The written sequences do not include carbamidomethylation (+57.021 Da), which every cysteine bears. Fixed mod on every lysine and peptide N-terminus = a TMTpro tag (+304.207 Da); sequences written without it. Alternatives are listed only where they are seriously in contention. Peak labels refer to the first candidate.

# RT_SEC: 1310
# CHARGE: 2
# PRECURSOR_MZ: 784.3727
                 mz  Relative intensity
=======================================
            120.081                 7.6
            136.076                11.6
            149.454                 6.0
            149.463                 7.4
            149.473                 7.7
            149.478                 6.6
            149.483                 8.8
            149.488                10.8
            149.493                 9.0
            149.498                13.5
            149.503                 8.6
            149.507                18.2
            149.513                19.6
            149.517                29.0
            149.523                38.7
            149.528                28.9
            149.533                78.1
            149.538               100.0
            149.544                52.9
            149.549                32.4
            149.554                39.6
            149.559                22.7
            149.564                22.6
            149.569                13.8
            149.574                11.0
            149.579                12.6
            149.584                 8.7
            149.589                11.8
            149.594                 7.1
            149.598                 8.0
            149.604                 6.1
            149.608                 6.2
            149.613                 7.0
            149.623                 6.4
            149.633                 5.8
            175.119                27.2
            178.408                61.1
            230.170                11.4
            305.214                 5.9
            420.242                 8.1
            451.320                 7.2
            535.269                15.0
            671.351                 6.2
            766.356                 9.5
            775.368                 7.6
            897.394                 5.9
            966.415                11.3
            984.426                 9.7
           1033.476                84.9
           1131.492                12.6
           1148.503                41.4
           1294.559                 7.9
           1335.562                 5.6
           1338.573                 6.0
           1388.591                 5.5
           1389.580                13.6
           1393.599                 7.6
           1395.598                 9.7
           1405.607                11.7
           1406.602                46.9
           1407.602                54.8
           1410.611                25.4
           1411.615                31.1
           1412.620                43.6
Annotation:
175.119 → y_1 +R
671.351 → y_5
1033.476 → y_9
1148.503 → y_10 +D
420.242 → b_1 +D
535.269 → b_2 +D
766.356 → b_5 +GSS
897.394 → b_6 +M
984.426 → b_7 +S
1131.492 → b_8 +F
1294.559 → b_9 +Y
966.415 → b_7-H2O
775.368 → parent-H2O++
120.081 → imm. F
136.076 → imm. Y
305.214 → whole tag
Likeliest peptide: DDGSSMSFYVR (firm)
Molecular formula: C61[13C]7H103N15[15N]2O23S | Cleavages seen: 8 of 10 | Protein: Telomeric repeat-binding factor 2-interacting protein 1 (TERF2IP, Q9NYB0) | Residues: 24-34 | Species: Homo sapiens

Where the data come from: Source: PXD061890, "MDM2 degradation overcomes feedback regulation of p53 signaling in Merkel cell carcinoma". The sample derives from Homo sapiens. Protease used: trypsin. Setup: Orbitrap Fusion Lumos, HCD.